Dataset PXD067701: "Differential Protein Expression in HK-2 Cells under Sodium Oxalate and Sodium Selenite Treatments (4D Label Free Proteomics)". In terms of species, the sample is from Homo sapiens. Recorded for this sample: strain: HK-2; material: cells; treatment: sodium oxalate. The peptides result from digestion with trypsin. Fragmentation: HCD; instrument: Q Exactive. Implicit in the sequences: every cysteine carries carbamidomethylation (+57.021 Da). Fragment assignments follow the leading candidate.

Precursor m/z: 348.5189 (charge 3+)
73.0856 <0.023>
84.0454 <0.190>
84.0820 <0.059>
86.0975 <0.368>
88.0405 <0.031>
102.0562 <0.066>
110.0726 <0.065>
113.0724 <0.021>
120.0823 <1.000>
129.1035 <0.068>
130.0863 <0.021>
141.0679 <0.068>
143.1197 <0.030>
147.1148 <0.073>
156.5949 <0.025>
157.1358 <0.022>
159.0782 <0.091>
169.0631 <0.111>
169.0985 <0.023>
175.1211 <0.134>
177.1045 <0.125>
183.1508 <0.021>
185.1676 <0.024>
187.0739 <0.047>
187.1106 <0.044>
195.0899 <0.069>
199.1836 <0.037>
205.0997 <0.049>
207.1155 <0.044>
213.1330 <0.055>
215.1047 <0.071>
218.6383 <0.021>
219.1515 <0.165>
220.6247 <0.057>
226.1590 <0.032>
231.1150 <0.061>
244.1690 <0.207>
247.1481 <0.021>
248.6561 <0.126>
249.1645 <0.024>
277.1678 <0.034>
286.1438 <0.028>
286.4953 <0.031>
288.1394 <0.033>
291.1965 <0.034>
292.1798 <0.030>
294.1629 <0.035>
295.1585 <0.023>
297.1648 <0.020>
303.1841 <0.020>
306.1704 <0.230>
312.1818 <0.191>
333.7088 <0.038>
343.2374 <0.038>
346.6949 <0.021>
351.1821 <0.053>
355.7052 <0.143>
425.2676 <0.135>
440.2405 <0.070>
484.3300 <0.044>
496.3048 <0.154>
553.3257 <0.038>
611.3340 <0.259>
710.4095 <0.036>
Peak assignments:
y1 +R: 175.1211
y2 +H: 312.1818
y2 2+: 156.5949
y3 +L: 425.2676
y4 +A: 496.3048
y4 2+: 248.6561
y5 +D: 611.3340
y5 2+: 306.1704
y6 +V: 710.4095
y6 2+: 355.7052
y7 3+ +F: 286.4953
b2 +EG: 187.0739
y2-NH3: 295.1585
y5-H2O 2+: 297.1648
b2-H2O: 169.0631
a1: 102.0562
a2: 159.0782
GF-CO internal: 177.1045
VD-CO internal: 187.1106
GF internal: 205.0997
VD internal: 215.1047
FV-CO internal: 219.1515
FV internal: 247.1481
VDA internal: 286.1438
E-H2O immonium: 84.0454
L/I immonium: 86.0975
D immonium: 88.0405
H immonium: 110.0726
F immonium: 120.0823
Suggested sequence: EGFVDALHR
Certainty: 99%
Other contenders: none found
Modifications: none | Molecular formula: C46H70N14O14 | Intensity explained: 72% | Backbone bonds with an ion: 7 of 8 | Source protein: Far upstream element-binding protein 3 (FUBP3, Q96I24) | Observed mass: 1042.535 Da | Specificity: one end was not made by the enzyme | Order taken from the database: E1-G2